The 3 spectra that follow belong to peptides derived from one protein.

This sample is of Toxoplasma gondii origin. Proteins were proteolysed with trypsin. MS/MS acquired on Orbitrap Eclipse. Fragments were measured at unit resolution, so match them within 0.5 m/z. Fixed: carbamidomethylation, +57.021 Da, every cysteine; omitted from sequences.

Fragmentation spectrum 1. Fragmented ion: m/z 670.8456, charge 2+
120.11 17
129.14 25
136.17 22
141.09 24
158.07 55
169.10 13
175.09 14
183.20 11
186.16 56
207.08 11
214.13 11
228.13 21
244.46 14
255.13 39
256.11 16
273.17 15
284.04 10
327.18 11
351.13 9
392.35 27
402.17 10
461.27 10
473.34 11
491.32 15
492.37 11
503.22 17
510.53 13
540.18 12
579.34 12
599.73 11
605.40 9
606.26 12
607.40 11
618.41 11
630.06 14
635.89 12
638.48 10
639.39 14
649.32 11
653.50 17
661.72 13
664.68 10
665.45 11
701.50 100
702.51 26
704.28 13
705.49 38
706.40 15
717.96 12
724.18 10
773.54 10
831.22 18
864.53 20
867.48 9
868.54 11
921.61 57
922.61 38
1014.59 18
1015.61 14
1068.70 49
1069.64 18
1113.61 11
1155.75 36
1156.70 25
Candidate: NASFGYPLVSGTK (0.99)
Peak annotations:
120.11: immonium F
129.14: y1-H2O
136.17: immonium Y
158.07: a2
169.10: b2-NH3
186.16: b2
255.13: b3-H2O
273.17: b3
392.35: y4
402.17: b4-H2O
473.34: y5-H2O
491.32: y5
701.50: y7
702.51: y7 iso1
864.53: y8
921.61: y9
922.61: y9 iso1
1068.70: y10
1069.64: y10 iso1
1155.75: y11
1156.70: y11 iso1

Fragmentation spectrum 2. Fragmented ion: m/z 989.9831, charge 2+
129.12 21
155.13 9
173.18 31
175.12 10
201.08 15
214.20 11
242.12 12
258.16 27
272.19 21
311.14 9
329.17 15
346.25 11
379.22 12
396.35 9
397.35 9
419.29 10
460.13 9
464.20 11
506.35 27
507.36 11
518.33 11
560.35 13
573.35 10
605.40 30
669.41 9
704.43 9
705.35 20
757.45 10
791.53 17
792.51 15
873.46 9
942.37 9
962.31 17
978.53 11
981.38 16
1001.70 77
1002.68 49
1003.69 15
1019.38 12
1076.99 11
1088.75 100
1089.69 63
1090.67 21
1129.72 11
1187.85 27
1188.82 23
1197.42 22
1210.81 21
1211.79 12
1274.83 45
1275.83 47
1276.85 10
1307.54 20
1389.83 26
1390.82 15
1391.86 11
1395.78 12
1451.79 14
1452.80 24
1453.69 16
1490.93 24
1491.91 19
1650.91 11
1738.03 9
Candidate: GPSSCTDSVSPLSVVSFPR (0.99)
Peak annotations:
155.13: b2
175.12: y1
214.20: a3
242.12: b3
272.19: y2
329.17: b4
419.29: y3
506.35: y4
507.36: y4 iso1
573.35: b6-NH3
605.40: y5
704.43: y6
705.35: b7
791.53: y7
873.46: b9-H2O
978.53: b10
981.38: precursor-H2O^2+
1001.70: y9
1002.68: y9 iso1
1088.75: y10
1089.69: y10 iso1
1187.85: y11
1188.82: y11 iso1
1274.83: y12
1275.83: b13
1276.85: b13 iso1
1389.83: y13
1390.82: y13 iso1
1490.93: y14
1491.91: y14 iso1
1650.91: y15
1738.03: y16

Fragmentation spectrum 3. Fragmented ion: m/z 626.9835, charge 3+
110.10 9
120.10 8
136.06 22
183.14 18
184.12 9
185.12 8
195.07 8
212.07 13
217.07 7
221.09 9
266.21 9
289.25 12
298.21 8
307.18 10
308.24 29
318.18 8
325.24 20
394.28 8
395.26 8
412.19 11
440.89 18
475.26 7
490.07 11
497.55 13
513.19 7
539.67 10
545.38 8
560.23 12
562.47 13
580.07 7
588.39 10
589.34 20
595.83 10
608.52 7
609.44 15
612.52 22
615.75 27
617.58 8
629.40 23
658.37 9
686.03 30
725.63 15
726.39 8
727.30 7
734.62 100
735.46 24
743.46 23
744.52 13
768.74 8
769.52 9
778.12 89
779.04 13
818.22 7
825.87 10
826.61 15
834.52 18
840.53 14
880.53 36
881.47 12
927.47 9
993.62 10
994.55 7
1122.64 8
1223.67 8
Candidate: NPLSPFTELHDPIENR (0.99)
Peak annotations:
110.10: immonium H
120.10: immonium F
195.07: b2-NH3
212.07: b2
266.21: y4^2+
289.25: y2
307.18: b3-H2O
308.24: b3-NH3
325.24: b3
394.28: b4-H2O
395.26: b4-NH3
412.19: b4
440.89: y7^2+
490.07: y12^3+
497.55: y8^2+
589.34: y15^3+
612.52: y10^2+
617.58: b11-H2O^2+
686.03: y11^2+
734.62: y12^2+
743.46: y6
744.52: y6 iso1
778.12: y13^2+
834.52: y14^2+
880.53: y7
881.47: y7 iso1
993.62: y8
994.55: y8 iso1
1122.64: y9
1223.67: y10

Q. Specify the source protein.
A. Uncharacterized protein (TGME49_232560, S8GK29).